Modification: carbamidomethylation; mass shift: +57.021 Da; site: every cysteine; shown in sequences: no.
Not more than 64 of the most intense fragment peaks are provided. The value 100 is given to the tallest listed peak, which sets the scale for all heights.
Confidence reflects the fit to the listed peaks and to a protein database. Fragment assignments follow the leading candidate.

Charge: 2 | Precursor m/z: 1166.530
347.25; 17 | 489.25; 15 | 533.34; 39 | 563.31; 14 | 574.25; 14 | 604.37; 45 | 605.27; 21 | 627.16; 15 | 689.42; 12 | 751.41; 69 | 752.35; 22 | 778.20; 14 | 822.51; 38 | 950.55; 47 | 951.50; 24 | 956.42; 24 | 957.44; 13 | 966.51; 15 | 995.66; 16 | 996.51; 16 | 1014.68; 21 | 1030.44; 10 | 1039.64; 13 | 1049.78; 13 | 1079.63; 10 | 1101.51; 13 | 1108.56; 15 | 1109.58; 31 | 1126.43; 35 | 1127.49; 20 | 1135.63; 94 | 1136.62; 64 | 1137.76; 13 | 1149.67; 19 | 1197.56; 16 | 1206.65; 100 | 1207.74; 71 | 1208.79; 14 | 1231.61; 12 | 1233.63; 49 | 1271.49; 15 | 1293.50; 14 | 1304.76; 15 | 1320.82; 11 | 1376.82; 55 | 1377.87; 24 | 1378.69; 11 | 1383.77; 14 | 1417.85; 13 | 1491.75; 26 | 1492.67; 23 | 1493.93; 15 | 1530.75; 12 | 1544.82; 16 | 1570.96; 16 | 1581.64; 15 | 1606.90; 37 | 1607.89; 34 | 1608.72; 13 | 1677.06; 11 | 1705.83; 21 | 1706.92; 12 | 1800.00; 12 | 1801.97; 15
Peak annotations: 347.25 (y3 +ATR); 533.34 (y5 +GE); 604.37 (y6 +A); 751.41 (y7 +F); 822.51 (y8 +A); 950.55 (y9 +Q); 1135.63 (y11 +GQ); 1206.65 (y12 +A); 1376.82 (y14 +GI); 1491.75 (y15 +D); 1606.90 (y16 +D); 1705.83 (y17 +V); 1049.78 (y20++ +FNM); 956.42 (b8); 1126.43 (b10 +GI); 1197.56 (b11 +A); 1581.64 (b15); 1800.00 (b17 +FA); 1108.56 (b10-H2O); 1109.58 (b10-NH3); 605.27 (y6 M+1); 752.35 (y7 M+1); 951.50 (y9 M+1); 957.44 (b8 M+1); 1127.49 (b10 M+1); 1136.62 (y11 M+1); 1207.74 (y12 M+1); 1377.87 (y14 M+1); 1607.89 (y16 M+1); 1706.92 (y17 M+1)
Suggested sequence: YAFNMVDDGIAGQQAFAGEATR
Estimated confidence: 0.90
Other contenders: none found
PTMs: none
Monoisotopic mass: 2331.0590 Da
Backbone bonds with an ion: 13 of 21
Protein match: 1,4-dihydroxy-2-naphthoyl-CoA synthase (menB, A0A9X5R1A5)
Order not shown by the fragments: Y1-A2, F3-M5, G9-I10, G12-Q13, G18-E19, A20-R22

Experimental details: The sample comes from Cutibacterium granulosum DSM 20700. The protease here was trypsin. Spectra were acquired by CID fragmentation; the instrument was Orbitrap Fusion Lumos. Fragment m/z values are accurate only to about 0.5.